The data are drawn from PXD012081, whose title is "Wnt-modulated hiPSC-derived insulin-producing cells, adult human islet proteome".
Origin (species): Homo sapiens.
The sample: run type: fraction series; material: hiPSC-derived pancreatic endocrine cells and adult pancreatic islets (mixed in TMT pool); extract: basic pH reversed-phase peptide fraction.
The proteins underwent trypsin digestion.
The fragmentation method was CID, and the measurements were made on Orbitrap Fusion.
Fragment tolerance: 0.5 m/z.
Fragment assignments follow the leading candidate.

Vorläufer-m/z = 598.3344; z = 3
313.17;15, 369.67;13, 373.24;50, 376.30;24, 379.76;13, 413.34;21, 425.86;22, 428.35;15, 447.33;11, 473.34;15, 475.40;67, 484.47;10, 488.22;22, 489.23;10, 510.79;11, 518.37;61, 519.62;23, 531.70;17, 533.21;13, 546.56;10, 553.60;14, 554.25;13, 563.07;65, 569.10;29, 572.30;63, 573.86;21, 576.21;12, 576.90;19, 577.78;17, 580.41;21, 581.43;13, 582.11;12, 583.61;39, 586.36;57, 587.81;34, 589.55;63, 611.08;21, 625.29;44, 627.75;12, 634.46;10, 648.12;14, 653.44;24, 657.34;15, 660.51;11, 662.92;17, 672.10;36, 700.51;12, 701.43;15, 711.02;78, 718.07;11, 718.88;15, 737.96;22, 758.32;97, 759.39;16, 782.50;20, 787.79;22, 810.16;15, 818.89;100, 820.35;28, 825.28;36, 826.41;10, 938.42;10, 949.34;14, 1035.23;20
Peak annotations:
* 373.24 = y3 +PTR
* 488.22 = y4 +D
* 625.29 = y5 +H
* 369.67 = y6^2+ +I
* 825.28 = y7 +S
* 413.34 = y7^2+
* 938.42 = y8 +L
* 518.37 = y9^2+ +P
* 572.30 = b3 +[+229.1629]-QTL
* 758.32 = b4 +W
* 653.44 = b9^2+
* 711.02 = b10^2+ +D
* 810.16 = b12^2+ +PT
* 554.25 = b3-18
* 489.23 = y4 isotope
* 826.41 = y7 isotope
Peptide: [+229.1629]-QTLWPLSIHDPTR
Probability: 0.99
Next best: none
Modified residues: a TMT 6/10/11-plex tag on the N-terminus
Formula: C79[13C]4H130N21[15N]O22
Monoisotopic mass: 1791.9835 Da
Mass error: -1.2 ppm
Bonds covered: 9 of 12
From protein: Tumor protein p63-regulated gene 1-like protein (TPRG1L, Q5T0D9)
Position in protein: 44-56
Residues whose order the peaks leave open: Q1-L3, P11-T12